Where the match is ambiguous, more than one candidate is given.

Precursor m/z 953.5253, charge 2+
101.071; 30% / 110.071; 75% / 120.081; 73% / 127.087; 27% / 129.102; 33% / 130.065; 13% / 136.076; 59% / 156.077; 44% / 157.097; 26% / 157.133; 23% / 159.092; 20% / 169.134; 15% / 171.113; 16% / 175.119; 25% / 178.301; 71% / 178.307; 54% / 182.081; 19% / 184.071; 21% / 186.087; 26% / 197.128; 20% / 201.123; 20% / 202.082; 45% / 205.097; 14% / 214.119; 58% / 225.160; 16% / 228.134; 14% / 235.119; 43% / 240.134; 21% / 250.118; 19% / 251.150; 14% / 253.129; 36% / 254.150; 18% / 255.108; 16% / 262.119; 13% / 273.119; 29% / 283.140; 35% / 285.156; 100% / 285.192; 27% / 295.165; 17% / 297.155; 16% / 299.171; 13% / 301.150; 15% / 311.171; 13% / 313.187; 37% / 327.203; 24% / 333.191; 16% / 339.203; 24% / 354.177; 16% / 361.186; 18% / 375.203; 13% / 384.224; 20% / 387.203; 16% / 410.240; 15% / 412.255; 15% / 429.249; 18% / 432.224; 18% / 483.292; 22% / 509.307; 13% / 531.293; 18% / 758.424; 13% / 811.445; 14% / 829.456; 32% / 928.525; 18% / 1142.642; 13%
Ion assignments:
  182.081 y1 +Y
  295.165 y2 +L
  157.097 b2 +VG
  285.156 b3 +Q
  758.424 b8
  829.456 b9 +A
  928.525 b10 +V
  811.445 b9-H2O
  129.102 a2
  214.119 int(VGG)
  228.134 int(GVA)
  255.108 int(NSA-H2O)
  262.119 int(GFG)
  273.119 int(NSA)
  283.140 int(VNS-H2O)
  299.171 int(GQI)
  301.150 int(VNS)
  313.187 int(VVN)
  327.203 int(GVAV)
  361.186 int(GFGV)
  375.203 int(IGFG)
  101.071 Q immonium
  120.081 F immonium
  136.076 Y immonium
Suggested sequence: VGQIGFGVAVVGGVVNSALY
Chance of being right: 0.80
Neutral mass: 1905.036 Da

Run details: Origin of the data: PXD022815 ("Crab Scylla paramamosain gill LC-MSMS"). Sample origin: Scylla paramamosain. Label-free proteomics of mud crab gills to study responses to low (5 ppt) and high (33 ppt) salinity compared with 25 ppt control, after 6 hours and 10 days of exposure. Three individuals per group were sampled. The proteins had been digested by trypsin. MS/MS on Orbitrap Fusion Lumos, fragmentation by HCD.